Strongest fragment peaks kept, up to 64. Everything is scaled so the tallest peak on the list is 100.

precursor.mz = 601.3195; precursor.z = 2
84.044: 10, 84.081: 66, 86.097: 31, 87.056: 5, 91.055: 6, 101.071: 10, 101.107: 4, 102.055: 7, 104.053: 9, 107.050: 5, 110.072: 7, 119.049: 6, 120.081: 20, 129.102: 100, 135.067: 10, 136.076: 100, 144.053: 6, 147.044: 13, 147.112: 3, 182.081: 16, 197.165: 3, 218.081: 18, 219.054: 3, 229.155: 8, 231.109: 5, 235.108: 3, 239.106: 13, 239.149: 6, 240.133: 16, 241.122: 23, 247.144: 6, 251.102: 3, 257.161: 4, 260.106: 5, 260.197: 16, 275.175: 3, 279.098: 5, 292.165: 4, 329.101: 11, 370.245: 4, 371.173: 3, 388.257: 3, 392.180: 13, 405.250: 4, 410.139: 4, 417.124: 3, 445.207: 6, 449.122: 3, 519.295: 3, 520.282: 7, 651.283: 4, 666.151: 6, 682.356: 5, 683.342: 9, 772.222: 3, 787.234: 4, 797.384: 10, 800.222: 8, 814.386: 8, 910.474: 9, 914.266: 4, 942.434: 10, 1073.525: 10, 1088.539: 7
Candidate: KYLDYMQKI
Estimated probability: 99%
Theoretical neutral mass: 1200.6213 Da
Intensity explained: 47%
Cleavages seen: 7 of 8
Source protein: Serine beta-lactamase-like protein LACTB, mitochondrial (LACTB, P83111)
Protein positions: 342-350
Protein's organism: Homo sapiens
Neutral mass: 1200.624 Da
Labelled peaks: 136.08 is imm Y, 84.08 is imm K-NH3, 86.10 is imm L/I, 260.20 is y2, 392.18 is int YLD, 84.04 is imm Q-NH3, 942.43 is b7, 797.38 is y6, 101.07 is imm Q, 1073.53 is y8, 683.34 is b5, 104.05 is imm M, 910.47 is y7, 814.39 is b6, 520.28 is b4, 682.36 is y5, 405.25 is b3, 370.25 is y3-H2O, 101.11 is a1, 410.14 is int DYM, 292.17 is b2, 388.26 is y3, 519.30 is y4

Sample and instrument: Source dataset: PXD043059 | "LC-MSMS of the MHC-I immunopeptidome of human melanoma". This sample is of Homo sapiens origin. Experimental condition: extract: MHC class I immunoprecipitated peptides. The peptides were not produced by a protease digestion step. Recorded on orbitrap.